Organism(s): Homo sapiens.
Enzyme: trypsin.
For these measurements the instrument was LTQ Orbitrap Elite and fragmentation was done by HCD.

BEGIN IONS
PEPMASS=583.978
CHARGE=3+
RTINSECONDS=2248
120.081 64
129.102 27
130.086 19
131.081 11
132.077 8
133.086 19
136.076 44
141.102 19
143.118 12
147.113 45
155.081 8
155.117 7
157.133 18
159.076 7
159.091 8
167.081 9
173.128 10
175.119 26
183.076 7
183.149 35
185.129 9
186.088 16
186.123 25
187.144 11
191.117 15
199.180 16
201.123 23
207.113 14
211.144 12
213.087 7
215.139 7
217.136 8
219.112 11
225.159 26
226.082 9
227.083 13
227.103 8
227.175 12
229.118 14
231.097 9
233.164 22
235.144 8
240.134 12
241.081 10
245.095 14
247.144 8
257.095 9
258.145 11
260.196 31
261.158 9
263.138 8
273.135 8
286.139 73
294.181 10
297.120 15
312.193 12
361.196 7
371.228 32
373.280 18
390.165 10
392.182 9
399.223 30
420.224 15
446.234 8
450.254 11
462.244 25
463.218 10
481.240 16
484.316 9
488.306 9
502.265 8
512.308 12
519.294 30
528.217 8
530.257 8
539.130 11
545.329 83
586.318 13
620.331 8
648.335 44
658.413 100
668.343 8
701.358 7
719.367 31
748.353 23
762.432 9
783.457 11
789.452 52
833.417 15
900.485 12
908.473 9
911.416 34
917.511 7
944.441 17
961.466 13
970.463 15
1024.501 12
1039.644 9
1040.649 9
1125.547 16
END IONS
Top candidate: (cam)-KAYVEANQMLGDLIK [0.85]; alternatively other [0.15]
Modifications: carbamidomethylation on the N-terminus; Chemical formula: C77H128N20O24S; Backbone bonds with an ion: 13 of 14; Taxon: Homo sapiens; Measured neutral mass: 1748.912 Da
Fragment ions: b2-H2O^2 at 120.081, y1-H2O at 129.102, y1-NH3 at 130.086, Imm-Y at 136.076, y1 at 147.113, int AN at 186.088, b1 at 186.123, y3^2 at 187.144, int LI-CO at 199.180, int VE-CO at 201.123, int LI at 227.175, int VE at 229.118, int YV-CO at 235.144, b2-NH3 at 240.134, y2 at 260.196, int YV at 263.138, int LGD at 286.139, y3 at 373.280, int YVE at 392.182, int LGDL at 399.223, b3 at 420.224, y8-H2O^2 at 450.254, int AYVE at 463.218, b8^2 at 481.240, y4 at 488.306, b4-NH3 at 502.265, b4 at 519.294, y5 at 545.329, b5 at 648.335, y6 at 658.413, b6-H2O at 701.358, b6 at 719.367, y7 at 789.452, b7 at 833.417, y8-NH3 at 900.485, y8 at 917.511, b8-NH3 at 944.441, b8 at 961.466